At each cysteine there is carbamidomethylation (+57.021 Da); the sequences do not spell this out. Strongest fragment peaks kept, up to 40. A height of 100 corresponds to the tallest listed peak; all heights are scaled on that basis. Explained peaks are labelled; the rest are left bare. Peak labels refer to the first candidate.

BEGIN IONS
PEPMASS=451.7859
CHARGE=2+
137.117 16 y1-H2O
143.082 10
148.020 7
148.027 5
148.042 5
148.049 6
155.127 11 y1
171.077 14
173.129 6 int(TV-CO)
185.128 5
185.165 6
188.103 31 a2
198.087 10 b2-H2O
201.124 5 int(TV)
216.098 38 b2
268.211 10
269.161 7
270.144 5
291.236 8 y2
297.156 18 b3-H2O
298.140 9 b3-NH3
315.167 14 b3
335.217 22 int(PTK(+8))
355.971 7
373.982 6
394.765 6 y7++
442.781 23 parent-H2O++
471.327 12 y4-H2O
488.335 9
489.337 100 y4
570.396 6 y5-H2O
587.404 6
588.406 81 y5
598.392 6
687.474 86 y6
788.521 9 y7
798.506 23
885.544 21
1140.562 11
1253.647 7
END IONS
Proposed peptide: NTVVPTK(+8)K(+8) (high, 99%)
PTMs: a heavy SILAC label on K7 and a heavy SILAC label on K8; Calculated monoisotopic mass: 901.5568 Da; Bonds covered: 6 of 7; Protein: Endoplasmic reticulum chaperone BiP (HSPA5, P11021); Location: 440-447; Protein's organism: Homo sapiens; Order not shown by the fragments: P5-T6

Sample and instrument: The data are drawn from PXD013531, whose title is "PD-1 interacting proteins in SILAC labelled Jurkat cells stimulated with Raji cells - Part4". Taxon: Homo sapiens. Conditions of this sample: strain: Jurkat T cells with heavy-labelled Raji B cells; material: PD-1-OST affinity-purified complexes from cell lysate; extract: Strep-Tactin affinity purification. Proteins were digested with trypsin. The instrument used was Orbitrap Fusion Lumos. The peak lists were processed by MaxQuant, which moves fragments of known charge to their 1+ m/z.